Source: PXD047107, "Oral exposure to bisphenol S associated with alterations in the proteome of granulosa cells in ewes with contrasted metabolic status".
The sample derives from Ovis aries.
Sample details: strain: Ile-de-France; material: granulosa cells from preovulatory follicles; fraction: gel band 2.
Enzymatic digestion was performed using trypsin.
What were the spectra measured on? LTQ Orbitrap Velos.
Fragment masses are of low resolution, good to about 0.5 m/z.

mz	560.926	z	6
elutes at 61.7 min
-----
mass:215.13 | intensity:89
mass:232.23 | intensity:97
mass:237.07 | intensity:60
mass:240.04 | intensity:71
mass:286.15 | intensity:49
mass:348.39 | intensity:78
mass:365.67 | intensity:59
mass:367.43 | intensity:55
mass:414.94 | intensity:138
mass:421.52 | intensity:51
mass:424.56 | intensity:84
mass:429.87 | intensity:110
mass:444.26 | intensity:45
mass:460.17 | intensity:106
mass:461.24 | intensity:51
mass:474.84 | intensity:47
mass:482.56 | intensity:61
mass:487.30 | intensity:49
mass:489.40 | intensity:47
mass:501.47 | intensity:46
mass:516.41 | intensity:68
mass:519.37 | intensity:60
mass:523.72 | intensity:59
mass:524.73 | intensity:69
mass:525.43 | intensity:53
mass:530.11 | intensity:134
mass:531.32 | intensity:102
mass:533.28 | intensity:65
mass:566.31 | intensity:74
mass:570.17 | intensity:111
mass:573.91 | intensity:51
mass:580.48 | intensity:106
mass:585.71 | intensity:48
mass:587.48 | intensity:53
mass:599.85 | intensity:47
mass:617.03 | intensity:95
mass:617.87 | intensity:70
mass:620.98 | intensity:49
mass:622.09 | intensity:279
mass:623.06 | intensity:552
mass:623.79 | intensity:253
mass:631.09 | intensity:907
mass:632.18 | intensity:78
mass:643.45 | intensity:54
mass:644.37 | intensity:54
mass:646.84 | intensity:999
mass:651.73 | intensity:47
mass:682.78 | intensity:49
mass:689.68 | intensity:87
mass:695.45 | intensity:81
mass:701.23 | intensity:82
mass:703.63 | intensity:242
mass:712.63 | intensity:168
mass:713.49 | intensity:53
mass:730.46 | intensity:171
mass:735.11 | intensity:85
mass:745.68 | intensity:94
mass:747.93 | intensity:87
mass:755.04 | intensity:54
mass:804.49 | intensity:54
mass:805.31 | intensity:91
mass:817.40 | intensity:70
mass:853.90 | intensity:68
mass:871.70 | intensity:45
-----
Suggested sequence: VDKNSWQEGDTYAC(cam)VVMHEALHNHYTQK
How sure: fairly high, 90%
Not ruled out: -
PTMs: carbamidomethylation on C14; Theoretical neutral mass: 3359.5088 Da; Bond coverage: 9 of 27; Measured neutral mass: 3359.512 Da; Stretches of unproven order: V1-D2, K3-W6, E8-D10, V15-M17, H18-K28
Ion assignments: y11²⁺ (689.68); y14²⁺ (853.90); y15³⁺ (623.06); y16³⁺ (646.84); y17³⁺ (701.23); b2 (215.13); b6 (730.46); b7²⁺ (429.87); b10²⁺ (580.48); b11²⁺ (631.09); b12²⁺ (712.63); b13²⁺ (747.93)